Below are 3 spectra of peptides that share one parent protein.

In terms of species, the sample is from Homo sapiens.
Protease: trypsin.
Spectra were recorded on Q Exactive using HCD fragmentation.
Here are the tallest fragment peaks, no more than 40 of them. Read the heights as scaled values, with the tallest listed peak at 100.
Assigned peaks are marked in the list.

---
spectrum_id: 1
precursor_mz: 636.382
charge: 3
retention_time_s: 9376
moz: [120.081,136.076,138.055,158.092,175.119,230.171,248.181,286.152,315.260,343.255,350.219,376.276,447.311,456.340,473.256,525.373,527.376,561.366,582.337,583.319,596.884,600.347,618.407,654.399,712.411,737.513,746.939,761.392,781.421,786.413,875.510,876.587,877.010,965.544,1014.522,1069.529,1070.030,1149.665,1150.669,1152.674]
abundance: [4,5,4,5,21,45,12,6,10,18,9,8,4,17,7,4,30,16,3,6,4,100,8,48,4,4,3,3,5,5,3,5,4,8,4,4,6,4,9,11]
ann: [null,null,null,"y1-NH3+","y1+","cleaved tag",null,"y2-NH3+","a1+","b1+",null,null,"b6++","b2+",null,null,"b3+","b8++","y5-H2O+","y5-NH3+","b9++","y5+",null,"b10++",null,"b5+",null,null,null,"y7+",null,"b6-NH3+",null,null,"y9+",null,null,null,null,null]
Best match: (+229.16)-LLAPLRLDADPSLQR (99%)

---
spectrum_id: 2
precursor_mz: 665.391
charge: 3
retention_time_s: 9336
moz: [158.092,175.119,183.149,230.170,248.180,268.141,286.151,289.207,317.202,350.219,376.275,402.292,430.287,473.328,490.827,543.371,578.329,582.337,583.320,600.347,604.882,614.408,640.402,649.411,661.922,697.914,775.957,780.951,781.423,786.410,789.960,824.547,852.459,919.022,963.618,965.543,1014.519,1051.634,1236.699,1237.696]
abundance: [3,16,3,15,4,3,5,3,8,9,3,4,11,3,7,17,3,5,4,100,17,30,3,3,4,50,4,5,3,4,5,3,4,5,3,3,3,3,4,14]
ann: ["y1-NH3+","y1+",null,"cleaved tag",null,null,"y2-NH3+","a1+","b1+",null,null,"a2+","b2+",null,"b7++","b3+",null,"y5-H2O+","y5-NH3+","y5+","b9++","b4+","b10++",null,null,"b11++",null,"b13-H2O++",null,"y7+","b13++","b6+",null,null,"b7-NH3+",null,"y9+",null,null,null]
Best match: (+229.16)-SLLAPLRLDADPSLQR (99%)

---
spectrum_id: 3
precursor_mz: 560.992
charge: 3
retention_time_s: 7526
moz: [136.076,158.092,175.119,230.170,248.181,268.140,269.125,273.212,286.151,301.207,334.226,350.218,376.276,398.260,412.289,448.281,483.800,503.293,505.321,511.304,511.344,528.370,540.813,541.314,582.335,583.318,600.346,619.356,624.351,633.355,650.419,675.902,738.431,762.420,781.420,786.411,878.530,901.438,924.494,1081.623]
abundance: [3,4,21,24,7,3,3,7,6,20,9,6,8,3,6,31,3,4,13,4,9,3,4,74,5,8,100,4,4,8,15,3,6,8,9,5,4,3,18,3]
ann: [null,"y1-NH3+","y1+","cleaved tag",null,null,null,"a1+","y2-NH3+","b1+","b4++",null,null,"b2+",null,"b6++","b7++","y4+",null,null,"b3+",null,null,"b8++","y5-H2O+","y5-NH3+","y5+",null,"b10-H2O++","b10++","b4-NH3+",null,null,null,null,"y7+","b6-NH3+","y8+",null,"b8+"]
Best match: (+229.16)-APLRLDADPSLQR (99%)

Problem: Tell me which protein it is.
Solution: Keratin, type II cytoskeletal 7 (KRT7, P08729).

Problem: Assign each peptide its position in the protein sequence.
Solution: SLLAPLRLDADPSLQR (71-86), LLAPLRLDADPSLQR (72-86), APLRLDADPSLQR (74-86).

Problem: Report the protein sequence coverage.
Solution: Coverage 3% (16/469 residues).